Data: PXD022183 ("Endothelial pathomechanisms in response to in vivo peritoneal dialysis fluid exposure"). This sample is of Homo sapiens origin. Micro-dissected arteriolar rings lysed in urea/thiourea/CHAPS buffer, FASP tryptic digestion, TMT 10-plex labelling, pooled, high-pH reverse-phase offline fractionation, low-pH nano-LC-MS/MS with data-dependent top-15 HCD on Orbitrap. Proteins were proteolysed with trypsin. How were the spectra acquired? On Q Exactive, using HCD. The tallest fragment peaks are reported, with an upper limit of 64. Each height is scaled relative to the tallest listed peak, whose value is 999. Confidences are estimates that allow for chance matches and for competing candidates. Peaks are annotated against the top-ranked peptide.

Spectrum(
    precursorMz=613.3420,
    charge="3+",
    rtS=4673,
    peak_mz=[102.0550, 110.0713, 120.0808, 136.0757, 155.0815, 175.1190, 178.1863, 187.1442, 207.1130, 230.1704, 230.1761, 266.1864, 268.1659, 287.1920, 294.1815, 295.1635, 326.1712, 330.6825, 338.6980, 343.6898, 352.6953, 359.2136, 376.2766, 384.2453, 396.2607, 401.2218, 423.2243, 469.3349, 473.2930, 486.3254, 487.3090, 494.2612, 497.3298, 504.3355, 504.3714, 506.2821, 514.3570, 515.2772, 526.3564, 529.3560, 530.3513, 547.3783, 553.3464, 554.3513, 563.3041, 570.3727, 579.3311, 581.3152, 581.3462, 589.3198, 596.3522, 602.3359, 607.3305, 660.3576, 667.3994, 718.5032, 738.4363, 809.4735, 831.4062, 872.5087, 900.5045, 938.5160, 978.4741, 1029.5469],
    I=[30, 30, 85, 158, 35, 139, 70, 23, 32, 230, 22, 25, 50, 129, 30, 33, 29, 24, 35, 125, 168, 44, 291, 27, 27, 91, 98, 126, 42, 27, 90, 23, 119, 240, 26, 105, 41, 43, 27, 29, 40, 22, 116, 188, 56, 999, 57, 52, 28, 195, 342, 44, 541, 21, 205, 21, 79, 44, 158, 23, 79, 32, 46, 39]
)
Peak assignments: imm E (102.0550) | imm F (120.0808) | imm Y (136.0757) | intact tag (230.1704) | int PPV (294.1815) | int PVQ[+0.9840] (326.1712) | b1 (359.2136) | y1 (376.2766) | int PPVQ[+0.9840] (423.2243) | y2-H2O (486.3254) | y2-NH3 (487.3090) | int PPVQ[+0.9840]A (494.2612) | y2 (504.3355) | b2 (506.2821) | a3 (579.3311) | b3-H2O (589.3198) | b3 (607.3305) | y3 (667.3994) | y4 (738.4363) | y5 (809.4735) | a6 (872.5087) | b6 (900.5045) | y6 (938.5160) | b7 (1029.5469)
Ranking:
* [+229.1629]-EFTPPVQ[+0.9840]AAYQK[+229.1629] (0.99)
Mods: a TMT 6/10/11-plex tag on the N-terminus, deamidation on Q7 and a TMT 6/10/11-plex tag on K12
Molecular formula: C80[13C]8H134N16[15N]2O24
Calculated monoisotopic mass: 1837.0027 Da
Share of listed intensity explained: 43%
Bonds covered: 9 of 11
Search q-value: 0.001
Source protein: Hemoglobin subunit beta (HBB, P68871)
Protein positions: 122-133
Taxon: Homo sapiens
Order not shown by the fragments: P4-V6